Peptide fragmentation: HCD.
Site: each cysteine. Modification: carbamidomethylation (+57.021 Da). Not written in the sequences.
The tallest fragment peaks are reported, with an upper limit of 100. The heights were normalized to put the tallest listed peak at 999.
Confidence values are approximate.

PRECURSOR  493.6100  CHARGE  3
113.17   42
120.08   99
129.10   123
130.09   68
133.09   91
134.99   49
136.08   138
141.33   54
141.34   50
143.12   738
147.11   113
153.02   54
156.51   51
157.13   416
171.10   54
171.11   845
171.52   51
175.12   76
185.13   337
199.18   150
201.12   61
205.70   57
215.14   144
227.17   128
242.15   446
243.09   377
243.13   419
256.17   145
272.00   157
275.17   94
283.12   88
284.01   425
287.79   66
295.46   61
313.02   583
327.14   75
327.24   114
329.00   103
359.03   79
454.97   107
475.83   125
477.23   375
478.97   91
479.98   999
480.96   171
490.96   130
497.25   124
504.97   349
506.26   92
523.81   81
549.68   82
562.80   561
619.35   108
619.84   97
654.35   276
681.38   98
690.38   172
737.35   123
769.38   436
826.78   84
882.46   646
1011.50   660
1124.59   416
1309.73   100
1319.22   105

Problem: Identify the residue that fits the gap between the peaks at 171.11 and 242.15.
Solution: The spacing comes out at 71.04. That corresponds to alanine (A), residue mass 71.04.

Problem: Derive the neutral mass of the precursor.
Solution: 1477.808 Da, found by subtracting 1.00728 from the m/z and multiplying the difference by 3.

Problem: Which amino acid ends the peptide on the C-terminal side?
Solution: Lysine [K].

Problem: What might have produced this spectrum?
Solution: VAAILELDEHLQK
Chance of being right: 99%

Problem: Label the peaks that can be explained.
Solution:
m/z 171.11: b2
m/z 143.12: a2
m/z 1011.50: y8
m/z 882.46: y7
m/z 562.80: y9^2
m/z 242.15: b3
m/z 769.38: y6
m/z 243.13: LE internal
m/z 157.13: AI-CO internal
m/z 1124.59: y9
m/z 185.13: AI internal
m/z 654.35: y5
m/z 690.38: y12^2
m/z 199.18: IL-CO internal
m/z 256.17: AAI internal
m/z 215.14: LE-CO internal
m/z 227.17: IL internal
m/z 497.25: y8-H2O^2
m/z 129.10: y1-H2O
m/z 147.11: y1
m/z 619.35: y10^2
m/z 681.38: y12-H2O^2
m/z 275.17: y2
m/z 506.26: y8^2
m/z 130.09: y1-NH3

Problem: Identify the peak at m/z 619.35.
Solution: m/z 619.35 is labelled y10^2, which refers to the last 10 residues (ILELDEHLQK), charge 2+.

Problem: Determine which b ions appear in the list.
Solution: b2 and b3.

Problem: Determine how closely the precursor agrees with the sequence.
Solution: Calculated m/z 493.6120 implies an error of -4.0 ppm.